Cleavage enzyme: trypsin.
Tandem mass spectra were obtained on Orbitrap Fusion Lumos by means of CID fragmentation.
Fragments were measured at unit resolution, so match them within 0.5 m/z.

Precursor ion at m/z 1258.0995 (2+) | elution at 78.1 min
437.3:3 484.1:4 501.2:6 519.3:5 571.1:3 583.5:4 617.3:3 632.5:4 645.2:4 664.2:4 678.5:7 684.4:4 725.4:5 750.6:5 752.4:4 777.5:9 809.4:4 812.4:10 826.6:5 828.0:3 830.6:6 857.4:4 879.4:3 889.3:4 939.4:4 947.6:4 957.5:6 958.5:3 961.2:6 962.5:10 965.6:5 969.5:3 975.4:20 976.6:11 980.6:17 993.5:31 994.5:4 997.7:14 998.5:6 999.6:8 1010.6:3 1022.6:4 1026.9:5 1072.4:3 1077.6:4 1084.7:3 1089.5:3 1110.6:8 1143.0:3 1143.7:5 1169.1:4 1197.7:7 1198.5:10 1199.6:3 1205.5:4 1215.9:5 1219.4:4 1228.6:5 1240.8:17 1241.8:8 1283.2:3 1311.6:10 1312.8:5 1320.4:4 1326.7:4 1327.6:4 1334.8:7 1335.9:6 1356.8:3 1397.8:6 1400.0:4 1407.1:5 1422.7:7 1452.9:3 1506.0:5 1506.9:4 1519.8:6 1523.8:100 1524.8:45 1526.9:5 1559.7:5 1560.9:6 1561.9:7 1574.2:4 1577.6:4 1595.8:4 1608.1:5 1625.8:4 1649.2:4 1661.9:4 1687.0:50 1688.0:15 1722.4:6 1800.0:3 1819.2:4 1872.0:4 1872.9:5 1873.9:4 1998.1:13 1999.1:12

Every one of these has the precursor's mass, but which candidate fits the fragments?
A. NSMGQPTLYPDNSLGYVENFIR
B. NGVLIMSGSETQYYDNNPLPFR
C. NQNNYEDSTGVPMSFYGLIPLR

A - NSMGQPTLYPDNSLGYVENFIR. A count of matched b and y ions gives 12 for A, 2 for B and 3 for C.

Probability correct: 99%
Fragment annotation: b5-NH3 501.2 | y5 678.5 | y6 777.5 | b8-NH3 812.4 | b9-NH3 975.4 | b9-NH3 13C 976.6 | y8-NH3 980.6 | y8 997.7 | y8 13C 998.5 | y17++ 999.6 | b10 1089.5 | y9 1110.6 | y10 1197.7 | y11 1311.6 | y11 13C 1312.8 | y13 1523.8 | y13 13C 1524.8 | y14 1687.0 | y14 13C 1688.0 | y15 1800.0 | y17 1998.1 | y17 13C 1999.1